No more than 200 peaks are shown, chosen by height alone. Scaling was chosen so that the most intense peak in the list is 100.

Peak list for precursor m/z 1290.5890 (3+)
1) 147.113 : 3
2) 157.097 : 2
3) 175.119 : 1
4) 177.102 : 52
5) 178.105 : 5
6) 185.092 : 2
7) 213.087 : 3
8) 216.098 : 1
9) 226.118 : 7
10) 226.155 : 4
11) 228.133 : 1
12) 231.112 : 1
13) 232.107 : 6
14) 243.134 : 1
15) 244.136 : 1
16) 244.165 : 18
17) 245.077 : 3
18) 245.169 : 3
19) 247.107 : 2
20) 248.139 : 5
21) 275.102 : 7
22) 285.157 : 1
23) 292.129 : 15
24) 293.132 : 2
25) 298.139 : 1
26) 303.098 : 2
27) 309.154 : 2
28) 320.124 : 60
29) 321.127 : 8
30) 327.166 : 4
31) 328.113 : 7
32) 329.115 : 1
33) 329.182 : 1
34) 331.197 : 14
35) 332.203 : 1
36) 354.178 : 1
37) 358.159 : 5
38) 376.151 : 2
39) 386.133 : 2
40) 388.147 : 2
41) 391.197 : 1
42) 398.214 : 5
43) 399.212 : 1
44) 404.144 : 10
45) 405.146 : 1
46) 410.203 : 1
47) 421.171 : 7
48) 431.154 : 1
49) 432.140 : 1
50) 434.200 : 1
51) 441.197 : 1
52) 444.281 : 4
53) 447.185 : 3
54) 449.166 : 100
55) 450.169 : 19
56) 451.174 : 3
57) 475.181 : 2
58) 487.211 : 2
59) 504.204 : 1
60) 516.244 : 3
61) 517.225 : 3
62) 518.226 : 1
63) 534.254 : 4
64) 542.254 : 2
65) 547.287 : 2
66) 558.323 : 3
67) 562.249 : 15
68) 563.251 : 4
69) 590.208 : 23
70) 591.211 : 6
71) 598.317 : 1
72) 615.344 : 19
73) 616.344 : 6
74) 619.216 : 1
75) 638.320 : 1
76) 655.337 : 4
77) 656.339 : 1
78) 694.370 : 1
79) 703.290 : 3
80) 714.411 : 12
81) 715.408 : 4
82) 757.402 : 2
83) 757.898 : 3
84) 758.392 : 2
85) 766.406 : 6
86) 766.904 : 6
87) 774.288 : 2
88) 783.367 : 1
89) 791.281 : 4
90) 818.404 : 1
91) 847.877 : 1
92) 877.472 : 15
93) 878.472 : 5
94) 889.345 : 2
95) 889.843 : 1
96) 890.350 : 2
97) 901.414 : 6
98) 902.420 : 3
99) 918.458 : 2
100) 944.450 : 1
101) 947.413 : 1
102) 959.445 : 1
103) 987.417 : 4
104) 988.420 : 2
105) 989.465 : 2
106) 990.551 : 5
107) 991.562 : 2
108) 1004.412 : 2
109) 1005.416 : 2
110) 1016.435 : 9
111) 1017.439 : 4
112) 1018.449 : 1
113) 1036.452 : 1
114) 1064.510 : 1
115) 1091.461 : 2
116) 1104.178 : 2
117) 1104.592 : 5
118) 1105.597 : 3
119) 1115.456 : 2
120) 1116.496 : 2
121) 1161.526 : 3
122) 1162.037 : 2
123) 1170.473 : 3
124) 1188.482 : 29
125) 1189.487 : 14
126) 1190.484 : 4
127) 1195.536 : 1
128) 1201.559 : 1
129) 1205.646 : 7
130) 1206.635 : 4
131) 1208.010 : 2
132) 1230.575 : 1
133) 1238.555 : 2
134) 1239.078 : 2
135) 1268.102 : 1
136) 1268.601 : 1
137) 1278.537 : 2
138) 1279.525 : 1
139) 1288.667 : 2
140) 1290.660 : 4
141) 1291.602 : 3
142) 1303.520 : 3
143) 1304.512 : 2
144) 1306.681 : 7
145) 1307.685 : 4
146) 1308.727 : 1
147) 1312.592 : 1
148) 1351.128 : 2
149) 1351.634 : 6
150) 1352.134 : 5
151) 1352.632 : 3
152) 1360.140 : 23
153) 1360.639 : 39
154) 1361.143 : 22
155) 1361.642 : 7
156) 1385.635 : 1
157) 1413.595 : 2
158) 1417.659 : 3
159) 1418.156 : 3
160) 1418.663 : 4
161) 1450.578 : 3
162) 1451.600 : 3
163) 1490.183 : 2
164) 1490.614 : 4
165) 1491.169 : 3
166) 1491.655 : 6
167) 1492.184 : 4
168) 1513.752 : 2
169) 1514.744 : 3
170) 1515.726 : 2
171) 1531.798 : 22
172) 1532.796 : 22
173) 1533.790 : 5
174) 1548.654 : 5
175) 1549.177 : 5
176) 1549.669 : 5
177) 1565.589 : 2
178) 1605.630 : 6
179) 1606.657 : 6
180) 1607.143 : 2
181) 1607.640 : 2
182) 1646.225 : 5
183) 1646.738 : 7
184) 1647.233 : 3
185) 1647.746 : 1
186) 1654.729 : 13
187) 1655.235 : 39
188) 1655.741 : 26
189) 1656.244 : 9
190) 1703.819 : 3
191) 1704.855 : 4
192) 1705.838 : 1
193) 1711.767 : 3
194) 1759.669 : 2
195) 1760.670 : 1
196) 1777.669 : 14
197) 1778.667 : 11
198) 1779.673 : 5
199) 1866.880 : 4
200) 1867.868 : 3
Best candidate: [Carbamidomethyl]-FDELPDDFDPSGRPGSFDDGDPQTTNLYVGNLSPK, medium
Precursor neutral mass: 3868.745 Da
Peak assignments: 147.113 y1, 157.097 y3-H2O^2, 177.102 a1, 178.105 a1 isotope, 185.092 PS internal, 213.087 PD internal, 216.098 TN internal, 226.118 PQ internal, 226.155 y2-H2O, 228.133 NL internal, 243.134 EL internal, 244.165 y2, 245.077 DE internal, 245.169 y2 isotope, 285.157 GNL internal, 292.129 a2, 293.132 a2 isotope, 309.154 PQT-H2O internal, 320.124 b2, 321.127 b2 isotope, 327.166 PQT internal, 328.113 PDD internal, 329.115 PDD internal isotope, 329.182 TNL internal, 331.197 y3, 332.203 y3 isotope, 358.159 DEL internal, 391.197 NLY internal, 398.214 PSGR internal, 421.171 a3, 431.154 b3-H2O, 434.200 YVGN internal, 441.197 LPDD internal, 444.281 y4, 447.185 FDPS internal, 449.166 b3, 450.169 b3 isotope, 451.174 b3 2nd isotope, 475.181 PDDF internal, 504.204 PGSFD internal, 534.254 a4, 542.254 PQTTN internal, 558.323 y5, 562.249 b4, 563.251 b4 isotope, 590.208 PDDFD internal, 591.211 PDDFD internal isotope, 598.317 y6-NH3, 615.344 y6, 616.344 y6 isotope, 655.337 PQTTNL internal, 656.339 PQTTNL internal isotope, 714.411 y7, 715.408 y7 isotope, 757.402 y14-H2O^2, 757.898 y14-NH3^2, 766.406 y14^2, 766.904 y14^2 isotope, 877.472 y8, 878.472 y8 isotope, 889.345 b7, 890.350 b7 isotope, 901.414 y17-NH3^2, 990.551 y9, 991.562 y9 isotope, 1104.592 y10, 1105.597 y10 isotope, 1161.526 y22^2, 1162.037 y22^2 isotope, 1205.646 y11, 1230.575 y23-H2O^2, 1268.102 y24^2, 1268.601 y24^2 isotope, 1288.667 y12-H2O, 1306.681 y12, 1307.685 y12 isotope, 1351.128 y26-H2O^2, 1351.634 y26-NH3^2, 1352.134 y26-NH3^2 isotope, 1352.632 y26-NH3^2 2nd isotope, 1360.140 y26^2, 1360.639 y26^2 isotope, 1361.143 y26^2 2nd isotope, 1361.642 y26^2 3rd isotope, 1417.659 y27^2, 1418.156 y27^2 isotope, 1418.663 y27^2 2nd isotope, 1491.169 y28^2, 1531.798 y14, 1532.796 y14 isotope, 1533.790 y14 2nd isotope, 1548.654 b13, 1549.669 b13 isotope, 1646.225 y31-NH3^2, 1646.738 y31-NH3^2 isotope, 1647.233 y31-NH3^2 2nd isotope, 1647.746 y31-NH3^2 3rd isotope, 1654.729 y31^2, 1655.235 y31^2 isotope, 1655.741 y31^2 2nd isotope, 1656.244 y31^2 3rd isotope, 1703.819 y16

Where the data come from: Species sampled: Arabidopsis thaliana. Proteins were proteolysed with trypsin.